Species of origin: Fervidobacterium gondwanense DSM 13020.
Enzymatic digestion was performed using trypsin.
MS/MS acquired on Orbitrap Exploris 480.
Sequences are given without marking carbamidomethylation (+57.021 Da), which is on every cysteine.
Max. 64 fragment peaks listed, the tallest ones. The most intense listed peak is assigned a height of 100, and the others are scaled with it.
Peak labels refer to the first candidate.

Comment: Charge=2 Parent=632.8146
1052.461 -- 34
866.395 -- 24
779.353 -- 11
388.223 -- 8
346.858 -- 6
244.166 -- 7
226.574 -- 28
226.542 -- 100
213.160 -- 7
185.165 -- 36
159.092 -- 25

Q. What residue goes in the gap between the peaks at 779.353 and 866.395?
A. The residue matching the gap of 87.042 is serine (S), residue mass 87.032.

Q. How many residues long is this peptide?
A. 11 residues.

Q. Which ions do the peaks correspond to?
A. [(244.166, "y(2) +PK"), (388.223, "y(4) +SG"), (779.353, "y(7) +DEF"), (866.395, "y(8) +S"), (1052.461, "y(9) +W"), (213.160, "b(2) +LV"), (185.165, "a(2)"), (159.092, "Imm-W")]

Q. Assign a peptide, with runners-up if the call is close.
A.
  LVWSDEFSGPK | high, 99%